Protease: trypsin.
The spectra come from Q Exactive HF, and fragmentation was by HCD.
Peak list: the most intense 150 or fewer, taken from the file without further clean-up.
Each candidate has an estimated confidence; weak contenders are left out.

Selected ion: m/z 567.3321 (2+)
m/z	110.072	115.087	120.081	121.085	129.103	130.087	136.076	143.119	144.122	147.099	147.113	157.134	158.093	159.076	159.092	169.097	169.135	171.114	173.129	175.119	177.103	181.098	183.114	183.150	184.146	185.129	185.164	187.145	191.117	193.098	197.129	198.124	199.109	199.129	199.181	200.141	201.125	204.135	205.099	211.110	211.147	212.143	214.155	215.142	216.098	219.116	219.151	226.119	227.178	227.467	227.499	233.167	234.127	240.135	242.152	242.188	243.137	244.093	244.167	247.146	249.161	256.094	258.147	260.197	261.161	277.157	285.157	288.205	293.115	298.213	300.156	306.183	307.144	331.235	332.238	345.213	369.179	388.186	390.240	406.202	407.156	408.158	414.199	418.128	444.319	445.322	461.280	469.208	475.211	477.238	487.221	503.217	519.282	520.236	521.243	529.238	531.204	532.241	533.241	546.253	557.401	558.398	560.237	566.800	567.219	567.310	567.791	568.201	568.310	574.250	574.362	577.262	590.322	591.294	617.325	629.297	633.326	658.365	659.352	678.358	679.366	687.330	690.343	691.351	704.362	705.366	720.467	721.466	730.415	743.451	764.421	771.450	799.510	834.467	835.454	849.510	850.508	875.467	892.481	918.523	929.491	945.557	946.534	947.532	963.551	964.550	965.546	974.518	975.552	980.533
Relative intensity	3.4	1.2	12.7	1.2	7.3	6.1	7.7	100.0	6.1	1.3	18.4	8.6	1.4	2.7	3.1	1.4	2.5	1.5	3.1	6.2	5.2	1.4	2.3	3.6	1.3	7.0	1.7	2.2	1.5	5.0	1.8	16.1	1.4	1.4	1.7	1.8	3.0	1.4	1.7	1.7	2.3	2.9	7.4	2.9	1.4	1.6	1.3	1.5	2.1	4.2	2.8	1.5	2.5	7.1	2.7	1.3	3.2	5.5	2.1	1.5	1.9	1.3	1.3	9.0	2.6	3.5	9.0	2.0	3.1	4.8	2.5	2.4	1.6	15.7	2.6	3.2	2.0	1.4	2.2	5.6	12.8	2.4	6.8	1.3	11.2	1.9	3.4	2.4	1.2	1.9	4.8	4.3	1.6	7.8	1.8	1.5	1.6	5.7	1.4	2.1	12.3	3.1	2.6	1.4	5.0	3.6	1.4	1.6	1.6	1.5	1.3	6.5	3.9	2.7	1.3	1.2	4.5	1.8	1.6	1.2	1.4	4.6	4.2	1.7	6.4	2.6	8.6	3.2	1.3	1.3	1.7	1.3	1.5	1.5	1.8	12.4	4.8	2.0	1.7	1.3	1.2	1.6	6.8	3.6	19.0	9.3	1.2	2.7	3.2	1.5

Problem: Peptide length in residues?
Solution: Peptide length = 9 residues.

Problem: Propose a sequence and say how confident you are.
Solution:
1. (cam)-INEYLIAIK, fairly high, 90%

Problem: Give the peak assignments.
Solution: 129.103 y1-H2O, 130.087 y1-NH3, 136.076 immonium Y, 143.119 a1, 144.122 a1 isotope, 147.113 y1, 157.134 internal IA-CO, 171.114 b1, 185.129 internal IA, 199.181 internal LI-CO, 216.098 internal NE-CO, 227.178 internal LI, 242.188 y2-H2O, 244.093 internal NE, 249.161 internal YL-CO, 260.197 y2, 277.157 internal YL, 285.157 b2, 293.115 internal EY, 298.213 internal LIA, 331.235 y3, 332.238 y3 isotope, 390.240 internal YLI, 407.156 internal NEY, 408.158 internal NEY isotope, 414.199 b3, 444.319 y4, 445.322 y4 isotope, 461.280 internal YLIA, 519.282 internal EYLI, 557.401 y5, 560.237 b4-NH3, 577.262 b4, 690.343 b5, 691.351 b5 isotope, 720.467 y6, 721.466 y6 isotope, 849.510 y7, 850.508 y7 isotope, 946.534 y8-NH3, 947.532 y8-NH3 isotope, 963.551 y8, 964.550 y8 isotope, 965.546 y8 2nd isotope

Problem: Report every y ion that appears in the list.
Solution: y1, y2, y3, y4, y5, y6, y7 and y8.

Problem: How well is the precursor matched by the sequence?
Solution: The mass error is +0.4 ppm, as the calculated m/z is 567.3319.

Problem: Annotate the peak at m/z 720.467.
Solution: Assignment for m/z 720.467: y6, i.e. the last 6 residues (YLIAIK), charge 1+.